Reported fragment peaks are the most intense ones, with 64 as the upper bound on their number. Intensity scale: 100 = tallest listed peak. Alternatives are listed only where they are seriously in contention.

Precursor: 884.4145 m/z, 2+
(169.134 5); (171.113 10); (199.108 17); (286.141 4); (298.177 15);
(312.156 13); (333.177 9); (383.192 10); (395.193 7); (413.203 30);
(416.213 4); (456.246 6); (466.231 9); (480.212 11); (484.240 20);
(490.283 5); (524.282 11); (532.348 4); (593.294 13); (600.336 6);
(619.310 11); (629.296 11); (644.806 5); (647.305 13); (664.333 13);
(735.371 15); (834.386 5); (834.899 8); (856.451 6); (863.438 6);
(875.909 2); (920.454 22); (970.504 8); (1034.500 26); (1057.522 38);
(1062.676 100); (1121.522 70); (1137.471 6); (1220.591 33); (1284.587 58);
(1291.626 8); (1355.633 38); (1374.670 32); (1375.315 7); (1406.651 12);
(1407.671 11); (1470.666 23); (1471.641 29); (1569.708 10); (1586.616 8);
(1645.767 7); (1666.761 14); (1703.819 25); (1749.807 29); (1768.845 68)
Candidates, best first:
1. TPVDAYSNGQAALM(ox)GEK 0.99
PTMs: oxidation on M14
Calculated monoisotopic mass: 1766.8145 Da
Intensity explained: 62%
Bond coverage: 14 of 16
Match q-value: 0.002
From protein: Sodium/myo-inositol cotransporter (SLC5A3, P53794)
Position in protein: 626-642
Precursor neutral mass: 1766.814 Da
Residues the ladder does not order: G15-K17
Annotated peaks:
(169.134 5) "?"; (171.113 10) "a2"; (199.108 17) "b2"; (286.141 4) "internal-VDA"; (298.177 15) "b3";
(312.156 13) "internal-PVD"; (333.177 9) "y3"; (383.192 10) "internal-PVDA"; (395.193 7) "b4-18"; (413.203 30) "b4";
(416.213 4) "y4-64"; (456.246 6) "a5"; (466.231 9) "b5-18"; (480.212 11) "y4"; (484.240 20) "b5";
(490.283 5) "?"; (524.282 11) "?"; (532.348 4) "?"; (593.294 13) "y5"; (600.336 6) "y6-64";
(619.310 11) "a6"; (629.296 11) "b6-18"; (644.806 5) "?"; (647.305 13) "b6"; (664.333 13) "y6";
(735.371 15) "y7"; (834.386 5) "?"; (834.899 8) "?"; (856.451 6) "y9-64"; (863.438 6) "y8";
(875.909 2) "prec-17^2"; (920.454 22) "y9"; (970.504 8) "?"; (1034.500 26) "y10"; (1057.522 38) "y11-64";
(1062.676 100) "?"; (1121.522 70) "y11"; (1137.471 6) "?"; (1220.591 33) "y12-64"; (1284.587 58) "y12";
(1291.626 8) "y13-64"; (1355.633 38) "y13"; (1374.670 32) "?"; (1375.315 7) "?"; (1406.651 12) "y14-64";
(1407.671 11) "?"; (1470.666 23) "y14"; (1471.641 29) "?"; (1569.708 10) "y15"; (1586.616 8) "?";
(1645.767 7) "?"; (1666.761 14) "y16"; (1703.819 25) "?"; (1749.807 29) "?"; (1768.845 68) "?"

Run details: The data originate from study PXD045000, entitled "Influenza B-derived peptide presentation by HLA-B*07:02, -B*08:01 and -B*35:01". The sample was prepared from Homo sapiens. Recorded for this sample: strain: C1R.B*07:02; material: B-lymphoblastoid cells; genotype: transfected with HLA-B*07:02; treatment: uninfected; extract: HLA class I peptides immunopurified with W6/32 antibody; fraction: pool 4. No digest: the peptides were measured without adding a protease. Tandem mass spectra were obtained on Q Exactive.